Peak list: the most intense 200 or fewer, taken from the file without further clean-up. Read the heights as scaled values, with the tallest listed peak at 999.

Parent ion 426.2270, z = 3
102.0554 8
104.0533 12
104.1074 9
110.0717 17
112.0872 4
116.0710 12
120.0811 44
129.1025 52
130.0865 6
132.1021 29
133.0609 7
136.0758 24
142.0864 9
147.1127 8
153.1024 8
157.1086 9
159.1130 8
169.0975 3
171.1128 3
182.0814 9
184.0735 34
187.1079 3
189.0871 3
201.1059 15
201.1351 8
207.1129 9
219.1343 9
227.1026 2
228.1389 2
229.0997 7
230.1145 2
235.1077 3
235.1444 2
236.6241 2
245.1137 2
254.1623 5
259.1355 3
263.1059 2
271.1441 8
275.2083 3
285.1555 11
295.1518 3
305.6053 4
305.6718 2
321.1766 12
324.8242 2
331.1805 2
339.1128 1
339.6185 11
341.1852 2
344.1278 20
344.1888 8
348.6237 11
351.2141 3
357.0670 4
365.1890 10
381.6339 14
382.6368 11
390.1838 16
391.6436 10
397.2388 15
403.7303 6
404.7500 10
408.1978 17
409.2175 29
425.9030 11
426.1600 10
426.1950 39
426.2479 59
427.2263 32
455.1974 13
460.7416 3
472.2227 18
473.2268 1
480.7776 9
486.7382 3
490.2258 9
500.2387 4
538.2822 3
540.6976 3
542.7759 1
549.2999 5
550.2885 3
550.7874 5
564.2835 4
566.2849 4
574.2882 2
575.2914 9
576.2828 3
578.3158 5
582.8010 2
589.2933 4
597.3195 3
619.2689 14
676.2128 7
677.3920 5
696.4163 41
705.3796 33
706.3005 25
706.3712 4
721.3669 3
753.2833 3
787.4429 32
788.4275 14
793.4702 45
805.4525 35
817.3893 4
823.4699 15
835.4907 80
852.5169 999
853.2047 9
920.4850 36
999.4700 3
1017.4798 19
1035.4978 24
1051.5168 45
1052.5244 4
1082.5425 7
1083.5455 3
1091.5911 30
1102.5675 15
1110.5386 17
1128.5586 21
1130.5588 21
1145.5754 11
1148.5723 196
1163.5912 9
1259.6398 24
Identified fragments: 104.0533 (immonium M) | 112.0872 (immonium R-NH3) | 132.1021 (y1+) | 219.1343 (y2+) | 344.1278 (internal PMD) | 455.1974 (b4-NH3+) | 460.7416 (y8++) | 472.2227 (b4+) | 473.2268 (b4+ isotope) | 549.2999 (y5+) | 564.2835 (b10-H2O++) | 677.3920 (y6+) | 787.4429 (y7-H2O+) | 788.4275 (y7-NH3+) | 805.4525 (y7+) | 920.4850 (y8+) | 1051.5168 (y9+) | 1052.5244 (y9+ isotope) | 1130.5588 (y10-H2O+) | 1145.5754 (b10+) | 1148.5723 (y10+)
Putative IDs: {"KPMDQKRSSSL": 0.99}
Modified residues: none | Chemical formula: C52H93N17O18S | Explained intensity: 19% | Protein match: Zinc finger CCCH domain-containing protein 13 (ZC3H13, Q5T200) | Measured neutral mass: 1275.659 Da | Order not shown by the fragments: R7-S9

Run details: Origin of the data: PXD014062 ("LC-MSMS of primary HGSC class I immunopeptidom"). Species of origin: Homo sapiens. Survey of the MHC class I immunopeptidome of primary high-grade serous ovarian cancer tumors to find tumor-specific antigens, including those from non-exonic and aberrantly expressed sequences. Each tumor was analysed separately, with some tumors injected twice; there are no treatment or control groups. Was there a digestion step? No, the peptides were measured without protease treatment. The spectra were recorded on Q Exactive HF.